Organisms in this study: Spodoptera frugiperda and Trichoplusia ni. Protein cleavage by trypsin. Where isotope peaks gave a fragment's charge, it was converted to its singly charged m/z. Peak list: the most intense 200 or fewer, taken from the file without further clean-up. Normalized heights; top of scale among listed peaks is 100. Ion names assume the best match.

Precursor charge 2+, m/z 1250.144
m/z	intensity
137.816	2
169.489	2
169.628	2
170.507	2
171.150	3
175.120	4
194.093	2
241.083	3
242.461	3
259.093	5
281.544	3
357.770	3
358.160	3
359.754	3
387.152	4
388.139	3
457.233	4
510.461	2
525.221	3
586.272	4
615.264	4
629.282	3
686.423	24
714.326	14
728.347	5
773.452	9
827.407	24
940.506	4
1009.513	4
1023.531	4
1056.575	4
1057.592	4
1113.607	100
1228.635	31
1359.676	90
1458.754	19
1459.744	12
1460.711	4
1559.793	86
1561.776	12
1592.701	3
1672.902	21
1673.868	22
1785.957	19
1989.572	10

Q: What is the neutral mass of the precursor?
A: 2498.273 Da, which is the difference m/z − 1.00728 multiplied by 2.

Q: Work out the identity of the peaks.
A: 175.12: y(1) +R; 686.42: y(6); 773.45: y(7) +S; 1056.58: y(9) +PW; 1113.61: y(10) +G; 1228.64: y(11) +D; 1359.68: y(12) +M; 1458.75: y(13) +V; 1559.79: y(14) +T; 1672.90: y(15) +I; 1785.96: y(16) +L; 457.23: b(4); 586.27: b(5) +E; 714.33: b(6) +Q; 827.41: b(7) +L; 940.51: b(8) +I; 1023.53: b(9)-H2O; 171.15: a(2); 241.08: int EE-H2O; 259.09: int EE; 358.16: int VEE; 387.15: int EEQ; 388.14: int EEE

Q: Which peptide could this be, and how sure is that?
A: VVEEEQLITVMDGPWSPTSLIR, 0.99

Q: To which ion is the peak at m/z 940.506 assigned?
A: The m/z 940.506 peak is b(8), meaning the first 8 residues (VVEEEQLI), charge 1+.

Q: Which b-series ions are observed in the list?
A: b4, b5, b6, b7 and b8.